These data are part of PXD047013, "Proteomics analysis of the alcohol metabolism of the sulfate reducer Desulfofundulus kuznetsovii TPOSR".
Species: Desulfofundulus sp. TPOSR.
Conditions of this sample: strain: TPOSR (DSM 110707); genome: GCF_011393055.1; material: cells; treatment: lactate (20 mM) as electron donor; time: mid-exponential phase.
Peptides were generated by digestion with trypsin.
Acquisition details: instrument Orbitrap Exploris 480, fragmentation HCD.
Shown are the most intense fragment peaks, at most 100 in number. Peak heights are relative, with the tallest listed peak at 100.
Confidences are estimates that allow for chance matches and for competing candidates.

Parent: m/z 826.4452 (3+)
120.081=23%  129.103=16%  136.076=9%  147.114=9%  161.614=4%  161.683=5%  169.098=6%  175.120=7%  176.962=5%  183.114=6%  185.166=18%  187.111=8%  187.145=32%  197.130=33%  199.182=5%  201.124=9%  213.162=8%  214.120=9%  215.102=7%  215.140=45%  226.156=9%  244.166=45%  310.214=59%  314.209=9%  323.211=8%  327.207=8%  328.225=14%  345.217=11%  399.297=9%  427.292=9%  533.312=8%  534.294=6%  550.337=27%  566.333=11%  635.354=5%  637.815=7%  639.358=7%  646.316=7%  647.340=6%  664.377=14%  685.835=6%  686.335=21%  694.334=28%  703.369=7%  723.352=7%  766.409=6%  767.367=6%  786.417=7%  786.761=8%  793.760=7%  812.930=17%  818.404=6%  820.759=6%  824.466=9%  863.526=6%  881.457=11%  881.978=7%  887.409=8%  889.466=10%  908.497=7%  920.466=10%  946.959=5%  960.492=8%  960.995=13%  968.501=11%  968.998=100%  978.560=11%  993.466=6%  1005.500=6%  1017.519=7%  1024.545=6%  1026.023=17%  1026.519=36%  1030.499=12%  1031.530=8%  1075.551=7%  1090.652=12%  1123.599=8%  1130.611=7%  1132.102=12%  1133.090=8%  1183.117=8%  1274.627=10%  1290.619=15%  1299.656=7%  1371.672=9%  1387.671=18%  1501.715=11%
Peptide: ITLVNPPKINP(+15.99)PFDEFFFTPK (45%); ITLVNPPKINPP(+15.99)FDEFFFTPK (45%)
The peaks do not settle the modification site.
Ion assignments under the best match: 968.998 (y16++), 310.214 (b3-H2O), 244.166 (y2), 215.140 (b2), 1026.519 (y17++ isotope), 197.130 (b2-H2O), 187.145 (a2), 694.334 (y11++), 550.337 (int PPKIN), 120.081 (imm F), 1387.671 (y11), 185.166 (int LV-CO), 1026.023 (y17++), 129.103 (y1-H2O), 328.225 (b3), 960.995 (y16-NH3++ isotope), 1090.652 (b10), 1132.102 (y19++), 1030.499 (y8), 1501.715 (y12), 566.333 (int PKINP(+15.99)), 345.217 (y3), 920.466 (y15++), 1274.627 (y10), 314.209 (int TLV), 147.114 (y1), 214.120 (int VN), 427.292 (b4), 226.156 (y2-H2O), 399.297 (a4), 323.211 (int PPK), 960.492 (y16-NH3++), 327.207 (y3-H2O), 1123.599 (y19-NH3++), 213.162 (int LV), 639.358 (y5), 1017.519 (y17-NH3++), 637.815 (y10++), 1075.551 (y18++), 786.417 (y6), 820.759 (precursor-NH3+++), 863.526 (b8)